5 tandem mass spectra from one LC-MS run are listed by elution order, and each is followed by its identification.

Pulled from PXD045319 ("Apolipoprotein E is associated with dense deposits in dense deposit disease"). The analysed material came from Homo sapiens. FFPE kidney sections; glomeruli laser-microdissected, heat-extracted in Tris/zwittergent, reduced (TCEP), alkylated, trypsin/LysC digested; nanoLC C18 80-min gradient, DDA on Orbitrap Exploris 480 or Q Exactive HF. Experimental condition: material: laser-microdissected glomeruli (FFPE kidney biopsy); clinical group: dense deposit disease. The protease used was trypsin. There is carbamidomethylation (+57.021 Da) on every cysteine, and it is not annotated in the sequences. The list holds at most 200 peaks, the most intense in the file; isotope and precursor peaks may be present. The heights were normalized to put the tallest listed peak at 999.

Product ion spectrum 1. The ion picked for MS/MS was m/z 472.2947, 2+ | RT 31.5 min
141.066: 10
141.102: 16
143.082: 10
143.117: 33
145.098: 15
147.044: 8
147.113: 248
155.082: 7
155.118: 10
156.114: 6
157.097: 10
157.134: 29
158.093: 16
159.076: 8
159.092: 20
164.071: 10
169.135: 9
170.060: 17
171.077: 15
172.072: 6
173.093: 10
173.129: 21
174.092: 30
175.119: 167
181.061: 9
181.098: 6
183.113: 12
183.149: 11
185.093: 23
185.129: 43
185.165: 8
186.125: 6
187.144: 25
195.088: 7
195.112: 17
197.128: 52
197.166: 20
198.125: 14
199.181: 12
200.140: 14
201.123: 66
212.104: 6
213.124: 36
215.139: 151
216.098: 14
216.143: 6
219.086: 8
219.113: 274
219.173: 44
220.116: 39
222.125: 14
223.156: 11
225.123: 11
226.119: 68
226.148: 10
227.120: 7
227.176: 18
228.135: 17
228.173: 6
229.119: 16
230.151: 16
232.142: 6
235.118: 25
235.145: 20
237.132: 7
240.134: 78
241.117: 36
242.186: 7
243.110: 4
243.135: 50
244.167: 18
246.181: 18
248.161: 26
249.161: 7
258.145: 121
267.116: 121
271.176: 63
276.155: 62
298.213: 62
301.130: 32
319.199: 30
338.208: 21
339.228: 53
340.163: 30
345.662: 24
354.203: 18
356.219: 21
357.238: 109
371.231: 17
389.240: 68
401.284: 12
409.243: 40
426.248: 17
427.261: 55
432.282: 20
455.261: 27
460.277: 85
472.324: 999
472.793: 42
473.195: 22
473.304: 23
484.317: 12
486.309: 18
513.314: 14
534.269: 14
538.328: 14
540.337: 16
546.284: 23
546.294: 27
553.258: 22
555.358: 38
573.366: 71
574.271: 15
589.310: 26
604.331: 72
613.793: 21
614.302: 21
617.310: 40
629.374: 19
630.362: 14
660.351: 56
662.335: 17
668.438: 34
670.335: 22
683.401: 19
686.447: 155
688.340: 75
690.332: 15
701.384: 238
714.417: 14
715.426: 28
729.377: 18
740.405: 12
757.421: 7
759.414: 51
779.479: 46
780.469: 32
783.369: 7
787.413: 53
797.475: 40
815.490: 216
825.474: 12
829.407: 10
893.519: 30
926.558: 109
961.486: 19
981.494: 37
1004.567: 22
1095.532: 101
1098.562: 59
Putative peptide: KELLALEK - 99%
Fragment ions: 147.113 y1; 222.125 y4-NH3^2; 230.151 a2; 240.134 b2-H2O; 241.117 b2-NH3; 258.145 b2; 276.155 y2; 298.213 internal-LLA; 338.208 internal-ELL-H2O; 354.203 b3-NH3; 356.219 internal-ELL; 371.231 b3; 389.240 y3; 460.277 y4; 484.317 b4; 538.328 b5-NH3; 555.358 b5; 573.366 y5; 668.438 b6; 686.447 y6; 779.479 b7-H2O; 797.475 b7; 815.490 y7

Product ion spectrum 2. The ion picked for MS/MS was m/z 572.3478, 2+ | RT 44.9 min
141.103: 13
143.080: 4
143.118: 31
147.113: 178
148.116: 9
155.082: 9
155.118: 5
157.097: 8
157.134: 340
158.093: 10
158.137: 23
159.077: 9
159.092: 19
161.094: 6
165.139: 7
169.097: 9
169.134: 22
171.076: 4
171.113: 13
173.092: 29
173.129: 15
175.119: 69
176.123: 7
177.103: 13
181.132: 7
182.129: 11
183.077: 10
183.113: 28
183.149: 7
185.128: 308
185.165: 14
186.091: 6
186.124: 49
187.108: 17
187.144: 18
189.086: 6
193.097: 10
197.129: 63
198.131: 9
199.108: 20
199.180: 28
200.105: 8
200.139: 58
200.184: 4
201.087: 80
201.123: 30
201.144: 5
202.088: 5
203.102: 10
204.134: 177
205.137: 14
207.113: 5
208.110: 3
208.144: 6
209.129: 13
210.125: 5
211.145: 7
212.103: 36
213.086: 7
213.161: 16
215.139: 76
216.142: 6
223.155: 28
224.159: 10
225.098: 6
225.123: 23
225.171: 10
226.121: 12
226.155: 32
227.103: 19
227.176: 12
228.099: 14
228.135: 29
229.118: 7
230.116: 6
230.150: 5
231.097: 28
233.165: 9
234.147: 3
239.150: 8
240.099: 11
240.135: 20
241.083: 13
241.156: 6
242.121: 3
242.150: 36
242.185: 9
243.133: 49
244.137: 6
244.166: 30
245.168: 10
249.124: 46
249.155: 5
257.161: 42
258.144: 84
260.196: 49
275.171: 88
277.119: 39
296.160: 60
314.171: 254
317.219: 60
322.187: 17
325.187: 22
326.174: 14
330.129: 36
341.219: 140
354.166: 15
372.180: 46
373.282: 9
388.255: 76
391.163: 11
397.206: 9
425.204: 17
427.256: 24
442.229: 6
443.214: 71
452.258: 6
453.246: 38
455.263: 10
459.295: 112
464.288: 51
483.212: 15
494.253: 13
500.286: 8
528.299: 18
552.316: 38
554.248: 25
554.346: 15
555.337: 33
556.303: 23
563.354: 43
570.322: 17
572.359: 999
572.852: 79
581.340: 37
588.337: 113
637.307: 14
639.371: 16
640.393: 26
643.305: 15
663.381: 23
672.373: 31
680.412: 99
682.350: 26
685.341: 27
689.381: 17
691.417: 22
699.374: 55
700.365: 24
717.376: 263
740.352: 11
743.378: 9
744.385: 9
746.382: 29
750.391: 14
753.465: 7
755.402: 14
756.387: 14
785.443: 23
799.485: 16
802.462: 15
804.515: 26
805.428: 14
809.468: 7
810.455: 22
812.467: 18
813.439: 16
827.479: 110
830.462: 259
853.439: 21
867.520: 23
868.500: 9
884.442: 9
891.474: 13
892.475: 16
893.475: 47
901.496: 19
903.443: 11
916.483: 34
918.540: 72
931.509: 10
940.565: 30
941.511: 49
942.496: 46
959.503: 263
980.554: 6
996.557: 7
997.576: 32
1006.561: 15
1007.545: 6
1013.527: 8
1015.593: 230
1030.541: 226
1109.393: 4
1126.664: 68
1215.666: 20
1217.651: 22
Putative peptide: KPNLQVFLGK - 99%
Fragment ions: 147.113 y1; 148.116 y1 isotope; 186.124 y2-H2O; 187.108 y2-NH3; 204.134 y2; 205.137 y2 isotope; 208.144 b2-H2O; 209.129 b2-NH3; 226.155 b2; 317.219 y3; 322.187 b3-H2O; 325.187 internal-PNL; 341.219 internal-LQV; 453.246 internal-PNLQ; 455.263 internal-NLQV; 464.288 y4; 552.316 internal-PNLQV; 563.354 y5; 581.340 b5; 663.381 b6-NH3; 680.412 b6; 691.417 y6; 799.485 a7; 809.468 b7-H2O; 810.455 b7-NH3; 827.479 b7; 918.540 y8; 940.565 b8; 980.554 b9-NH3; 997.576 b9; 1015.593 y9
Likely co-fragmented peptide: LAELEEALQK, charge 2, m/z 572.32; its peaks: 185.128 b2; 275.171 y2; 314.171 b3; 388.255 y3; 427.256 b4; 459.295 y4; 588.337 y5; 685.341 b6; 717.376 y6; 830.462 y7; 959.503 y8; 1030.541 y9

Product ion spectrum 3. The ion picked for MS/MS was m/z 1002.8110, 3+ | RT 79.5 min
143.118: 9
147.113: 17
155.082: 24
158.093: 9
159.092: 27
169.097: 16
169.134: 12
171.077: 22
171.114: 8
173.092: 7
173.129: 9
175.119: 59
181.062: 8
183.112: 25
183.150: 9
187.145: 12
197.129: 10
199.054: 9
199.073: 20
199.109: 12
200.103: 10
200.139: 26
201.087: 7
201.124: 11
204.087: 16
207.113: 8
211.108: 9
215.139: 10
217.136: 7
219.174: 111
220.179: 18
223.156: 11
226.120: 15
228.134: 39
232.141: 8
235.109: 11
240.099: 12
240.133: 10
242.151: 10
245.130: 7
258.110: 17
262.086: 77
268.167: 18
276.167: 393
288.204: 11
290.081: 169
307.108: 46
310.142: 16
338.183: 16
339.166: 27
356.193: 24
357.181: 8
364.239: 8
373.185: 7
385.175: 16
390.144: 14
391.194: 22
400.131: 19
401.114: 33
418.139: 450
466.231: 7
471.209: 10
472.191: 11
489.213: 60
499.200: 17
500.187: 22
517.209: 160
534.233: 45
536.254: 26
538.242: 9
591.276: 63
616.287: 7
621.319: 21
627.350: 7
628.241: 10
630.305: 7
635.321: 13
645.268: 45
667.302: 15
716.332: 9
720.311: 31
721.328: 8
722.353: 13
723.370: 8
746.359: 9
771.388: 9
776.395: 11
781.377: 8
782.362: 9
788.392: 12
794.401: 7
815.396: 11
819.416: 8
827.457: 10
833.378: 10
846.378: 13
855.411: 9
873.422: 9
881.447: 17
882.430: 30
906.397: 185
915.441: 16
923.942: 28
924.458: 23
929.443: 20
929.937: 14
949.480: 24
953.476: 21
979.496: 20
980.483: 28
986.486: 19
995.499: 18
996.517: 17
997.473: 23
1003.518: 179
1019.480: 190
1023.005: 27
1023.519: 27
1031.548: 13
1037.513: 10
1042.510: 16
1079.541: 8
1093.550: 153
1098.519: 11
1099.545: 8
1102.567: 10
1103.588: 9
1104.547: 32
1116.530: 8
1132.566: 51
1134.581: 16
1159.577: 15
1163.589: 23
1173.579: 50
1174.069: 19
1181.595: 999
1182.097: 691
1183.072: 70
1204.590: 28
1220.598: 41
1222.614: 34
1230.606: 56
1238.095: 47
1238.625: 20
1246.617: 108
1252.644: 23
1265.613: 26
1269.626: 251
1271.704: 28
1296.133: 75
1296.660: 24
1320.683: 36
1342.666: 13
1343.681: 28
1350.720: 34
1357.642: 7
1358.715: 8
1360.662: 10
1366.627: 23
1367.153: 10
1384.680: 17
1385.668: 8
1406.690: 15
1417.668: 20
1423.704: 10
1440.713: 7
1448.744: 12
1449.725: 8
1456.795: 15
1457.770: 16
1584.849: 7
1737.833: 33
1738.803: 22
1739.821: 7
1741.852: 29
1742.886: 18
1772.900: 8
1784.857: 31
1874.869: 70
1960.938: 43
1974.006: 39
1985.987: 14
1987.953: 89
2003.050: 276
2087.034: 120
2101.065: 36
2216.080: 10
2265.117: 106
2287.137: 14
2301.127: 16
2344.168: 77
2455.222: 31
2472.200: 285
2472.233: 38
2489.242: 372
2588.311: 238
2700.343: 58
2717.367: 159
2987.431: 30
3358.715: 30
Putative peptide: CEQVQPGYFRPFLDHLIWEAEDTR - 99%
Fragment ions: 155.082 internal-PG; 158.093 y1-NH3; 159.092 imm. W; 173.092 internal-EA-CO; 175.119 y1; 200.139 internal-QV-CO; 201.087 internal-EA; 226.120 internal-QP; 228.134 internal-QV; 240.099 internal-EQ-H2O; 245.130 internal-PF; 258.110 internal-EQ; 262.086 a2; 276.167 y2; 290.081 b2; 356.193 internal-QVQ; 373.185 y3-H2O; 390.144 a3; 391.194 y3; 400.131 b3-H2O; 401.114 b3-NH3; 418.139 b3; 489.213 a4; 499.200 b4-H2O; 500.187 b4-NH3; 517.209 b4; 591.276 y5; 621.319 internal-PGYFR; 628.241 b5-NH3; 635.321 y10^2; 645.268 b5; 720.311 y6; 906.397 y7; 949.480 y15^2; 1019.480 y8; 1023.005 y16^2; 1042.510 b17-NH3^2; 1104.547 y17^2; 1132.566 y9; 1181.595 y19^2; 1182.097 y19^2 isotope; 1269.626 y10; 1357.642 b22-NH3^2; 1366.627 y11-H2O; 1423.704 y23^2; 1741.852 y14; 1874.869 b15; 1987.953 b16; 2265.117 y18; 2287.137 b18; 2344.168 y19-H2O; 2472.200 y20-H2O; 2700.343 y22-NH3; 2717.367 y22

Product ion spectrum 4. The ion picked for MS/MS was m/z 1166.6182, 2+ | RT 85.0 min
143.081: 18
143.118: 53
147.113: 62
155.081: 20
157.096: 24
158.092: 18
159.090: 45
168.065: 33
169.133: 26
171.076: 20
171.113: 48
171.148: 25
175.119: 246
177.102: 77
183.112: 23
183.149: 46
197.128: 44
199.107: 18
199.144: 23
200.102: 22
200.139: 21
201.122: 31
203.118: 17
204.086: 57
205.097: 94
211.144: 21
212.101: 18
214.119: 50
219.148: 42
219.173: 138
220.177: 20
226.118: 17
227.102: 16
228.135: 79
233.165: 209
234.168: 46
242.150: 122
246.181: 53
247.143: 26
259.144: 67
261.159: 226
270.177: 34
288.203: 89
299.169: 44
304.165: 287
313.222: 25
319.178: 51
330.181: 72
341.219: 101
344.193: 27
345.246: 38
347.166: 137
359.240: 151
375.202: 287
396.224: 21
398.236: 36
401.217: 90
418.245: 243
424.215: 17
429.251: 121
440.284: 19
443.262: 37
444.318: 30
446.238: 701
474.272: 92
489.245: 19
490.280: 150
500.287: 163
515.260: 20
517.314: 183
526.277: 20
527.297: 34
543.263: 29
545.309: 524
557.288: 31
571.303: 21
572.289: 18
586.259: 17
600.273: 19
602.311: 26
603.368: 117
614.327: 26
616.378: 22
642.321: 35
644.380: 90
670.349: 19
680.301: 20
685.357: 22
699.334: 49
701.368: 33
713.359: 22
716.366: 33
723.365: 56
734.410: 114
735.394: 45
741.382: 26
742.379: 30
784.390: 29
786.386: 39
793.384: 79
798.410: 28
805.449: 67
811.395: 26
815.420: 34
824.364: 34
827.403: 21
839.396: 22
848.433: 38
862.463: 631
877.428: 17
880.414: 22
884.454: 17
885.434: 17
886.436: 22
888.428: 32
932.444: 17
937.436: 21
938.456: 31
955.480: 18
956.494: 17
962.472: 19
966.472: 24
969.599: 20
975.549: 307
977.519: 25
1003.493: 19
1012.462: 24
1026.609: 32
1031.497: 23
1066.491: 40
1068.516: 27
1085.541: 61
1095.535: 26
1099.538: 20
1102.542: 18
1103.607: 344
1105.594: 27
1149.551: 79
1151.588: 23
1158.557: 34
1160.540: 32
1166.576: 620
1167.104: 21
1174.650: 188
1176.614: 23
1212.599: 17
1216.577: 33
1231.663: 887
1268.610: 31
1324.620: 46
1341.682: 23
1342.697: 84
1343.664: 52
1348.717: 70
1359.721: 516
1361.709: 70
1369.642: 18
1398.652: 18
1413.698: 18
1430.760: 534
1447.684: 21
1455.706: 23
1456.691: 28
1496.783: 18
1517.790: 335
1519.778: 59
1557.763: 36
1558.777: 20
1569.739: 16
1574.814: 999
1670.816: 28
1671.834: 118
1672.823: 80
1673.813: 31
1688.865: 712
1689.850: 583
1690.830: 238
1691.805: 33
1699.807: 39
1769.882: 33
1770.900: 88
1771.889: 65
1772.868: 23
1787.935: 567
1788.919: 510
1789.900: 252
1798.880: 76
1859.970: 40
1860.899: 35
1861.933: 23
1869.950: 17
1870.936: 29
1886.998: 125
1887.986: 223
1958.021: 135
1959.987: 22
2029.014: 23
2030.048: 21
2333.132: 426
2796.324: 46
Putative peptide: GFVAAVVNGSAQGAQIGAMLMAIR - 99%
Fragment ions: 143.081 internal-AA; 143.118 internal-VA-CO; 158.092 y1-NH3; 171.113 internal-VA; 171.148 internal-VV-CO; 175.119 y1; 177.102 a2; 199.144 internal-VV; 200.102 internal-AQ; 205.097 b2; 214.119 internal-VN; 219.148 internal-FV-CO; 242.150 internal-QI; 247.143 internal-FV; 288.203 y2; 299.169 internal-QIG; 304.165 b3; 341.219 internal-VAAV; 359.240 y3; 375.202 b4; 418.245 a5; 429.251 internal-LMAI; 446.238 b5; 490.280 y4; 517.314 a6; 527.297 b6-H2O; 545.309 b6; 603.368 y5; 616.378 a7; 644.380 b7; 734.410 y6; 798.410 b9-NH3; 805.449 y7; 862.463 y8; 884.454 b10-H2O; 975.549 y9; 1103.607 y10; 1174.650 y11; 1212.599 b14-NH3; 1231.663 y12; 1342.697 y13-NH3; 1359.721 y13; 1430.760 y14; 1517.790 y15; 1574.814 y16; 1671.834 y17-NH3; 1672.823 y17-NH3 isotope; 1673.813 y17-NH3 2nd isotope; 1688.865 y17; 1770.900 y18-NH3; 1771.889 y18-NH3 isotope; 1787.935 y18; 1869.950 y19-NH3; 1886.998 y19; 1887.986 y19 isotope; 1958.021 y20

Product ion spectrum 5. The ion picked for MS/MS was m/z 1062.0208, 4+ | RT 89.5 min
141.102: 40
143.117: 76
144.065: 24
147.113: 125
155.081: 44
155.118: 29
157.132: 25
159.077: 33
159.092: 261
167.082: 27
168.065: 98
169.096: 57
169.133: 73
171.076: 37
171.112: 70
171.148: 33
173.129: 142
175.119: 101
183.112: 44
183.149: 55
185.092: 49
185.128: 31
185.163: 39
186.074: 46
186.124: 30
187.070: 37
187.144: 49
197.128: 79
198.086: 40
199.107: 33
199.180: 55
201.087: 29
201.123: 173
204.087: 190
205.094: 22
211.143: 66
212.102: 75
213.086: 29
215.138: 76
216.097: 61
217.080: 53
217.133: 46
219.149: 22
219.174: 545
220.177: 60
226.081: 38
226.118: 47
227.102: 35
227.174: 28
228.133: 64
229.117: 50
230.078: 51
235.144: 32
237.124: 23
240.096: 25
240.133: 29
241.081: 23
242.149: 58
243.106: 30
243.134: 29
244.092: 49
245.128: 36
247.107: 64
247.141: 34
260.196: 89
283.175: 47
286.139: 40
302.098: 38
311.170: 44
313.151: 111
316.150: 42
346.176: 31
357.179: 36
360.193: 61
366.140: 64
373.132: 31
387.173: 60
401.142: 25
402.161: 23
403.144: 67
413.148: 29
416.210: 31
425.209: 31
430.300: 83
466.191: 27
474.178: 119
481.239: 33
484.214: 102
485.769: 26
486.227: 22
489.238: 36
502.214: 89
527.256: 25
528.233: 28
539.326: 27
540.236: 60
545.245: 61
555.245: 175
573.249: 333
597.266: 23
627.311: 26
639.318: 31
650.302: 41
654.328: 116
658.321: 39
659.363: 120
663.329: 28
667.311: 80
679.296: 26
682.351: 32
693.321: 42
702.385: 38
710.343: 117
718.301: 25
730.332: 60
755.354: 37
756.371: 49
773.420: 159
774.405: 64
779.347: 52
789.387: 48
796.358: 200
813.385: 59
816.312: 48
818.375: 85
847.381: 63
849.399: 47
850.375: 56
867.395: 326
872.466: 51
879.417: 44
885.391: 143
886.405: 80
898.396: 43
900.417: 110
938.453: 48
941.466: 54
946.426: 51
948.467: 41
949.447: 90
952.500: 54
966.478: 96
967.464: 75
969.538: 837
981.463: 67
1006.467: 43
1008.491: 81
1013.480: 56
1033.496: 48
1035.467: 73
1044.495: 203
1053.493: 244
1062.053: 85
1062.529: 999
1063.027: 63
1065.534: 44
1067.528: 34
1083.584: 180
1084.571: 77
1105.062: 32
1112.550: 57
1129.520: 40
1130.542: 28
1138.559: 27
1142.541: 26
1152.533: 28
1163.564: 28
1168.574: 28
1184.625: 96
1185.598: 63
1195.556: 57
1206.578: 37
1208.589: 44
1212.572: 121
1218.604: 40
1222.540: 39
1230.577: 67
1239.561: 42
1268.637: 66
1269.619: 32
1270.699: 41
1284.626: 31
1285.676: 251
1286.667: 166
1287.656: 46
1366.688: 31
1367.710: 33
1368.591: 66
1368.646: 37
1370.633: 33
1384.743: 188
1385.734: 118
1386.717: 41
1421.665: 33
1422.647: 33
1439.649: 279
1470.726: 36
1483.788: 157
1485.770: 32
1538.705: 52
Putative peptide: VTDADAPNTPAWEAVYTILNDDGGQFVVTTNPVNNDGILK - 99%
Fragment ions: 141.102 internal-AP-CO; 143.117 internal-AV-CO; 147.113 y1; 159.077 internal-DA-CO; 159.092 imm. W; 169.096 internal-AP; 169.133 internal-PV-CO; 171.112 internal-AV; 173.129 a2; 183.112 b2-H2O; 187.070 internal-DA; 187.144 y3^2; 197.128 internal-PV; 198.086 internal-NT-H2O; 199.107 internal-TP; 199.180 internal-IL-CO; 201.087 internal-EA; 201.123 b2; 212.102 internal-PN; 215.138 internal-TI; 216.097 internal-NT; 217.080 internal-TD; 219.149 internal-FV-CO; 227.174 internal-IL; 228.133 internal-LN; 230.078 internal-ND; 247.141 internal-FV; 260.196 y2; 286.139 internal-DGI; 302.098 internal-DAD; 311.170 internal-NPV; 313.151 internal-PNT; 316.150 b3; 373.132 internal-DADA; 401.142 internal-NNDG; 403.144 internal-TDAD; 416.210 internal-VTTN; 430.300 y4; 481.239 internal-PNTPA; 502.214 b5; 555.245 b6-H2O; 573.249 b6; 597.266 internal-PVNNDG; 654.328 internal-PAWEAV; 659.363 y6; 773.420 y7; 867.395 b9-H2O; 872.466 y8; 885.391 b9; 952.500 y9-NH3; 969.538 y9; 1035.467 b11-H2O; 1053.493 b11; 1083.584 y10; 1184.625 y11; 1222.540 b12-NH3; 1239.561 b12; 1268.637 y12-NH3; 1285.676 y12; 1367.710 y13-NH3; 1368.591 b13; 1384.743 y13; 1439.649 b14; 1483.788 y14; 1538.705 b15